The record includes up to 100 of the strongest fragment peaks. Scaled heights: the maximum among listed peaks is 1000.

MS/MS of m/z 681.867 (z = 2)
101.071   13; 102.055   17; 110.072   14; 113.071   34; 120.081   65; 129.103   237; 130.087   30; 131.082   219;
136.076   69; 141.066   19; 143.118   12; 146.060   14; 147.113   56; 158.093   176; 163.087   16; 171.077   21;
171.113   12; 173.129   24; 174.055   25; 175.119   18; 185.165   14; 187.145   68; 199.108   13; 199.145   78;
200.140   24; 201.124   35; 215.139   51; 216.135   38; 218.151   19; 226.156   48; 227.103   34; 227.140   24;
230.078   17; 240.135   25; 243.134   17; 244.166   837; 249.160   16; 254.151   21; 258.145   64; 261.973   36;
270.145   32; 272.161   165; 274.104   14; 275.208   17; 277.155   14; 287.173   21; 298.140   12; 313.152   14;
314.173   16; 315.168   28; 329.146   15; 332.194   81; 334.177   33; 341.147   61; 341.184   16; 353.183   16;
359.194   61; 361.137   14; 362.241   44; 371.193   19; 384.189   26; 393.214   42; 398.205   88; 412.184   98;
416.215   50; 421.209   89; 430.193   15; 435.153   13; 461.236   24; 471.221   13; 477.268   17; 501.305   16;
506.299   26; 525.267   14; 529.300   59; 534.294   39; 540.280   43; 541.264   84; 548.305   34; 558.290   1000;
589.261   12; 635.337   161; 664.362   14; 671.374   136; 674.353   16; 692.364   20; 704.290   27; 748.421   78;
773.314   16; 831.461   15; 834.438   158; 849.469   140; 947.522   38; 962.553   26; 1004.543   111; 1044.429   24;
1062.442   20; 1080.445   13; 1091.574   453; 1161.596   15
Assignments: no assignments
Proposed sequence: no reliable match
Measured neutral mass: 1361.719 Da

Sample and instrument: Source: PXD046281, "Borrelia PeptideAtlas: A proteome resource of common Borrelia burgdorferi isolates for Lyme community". The specimen is from Borreliella burgdorferi. Conditions of this sample: run type: fraction series; strain: B31-5A4; extract: total proteome, high pH reversed-phase fractionation; fraction: fraction 1.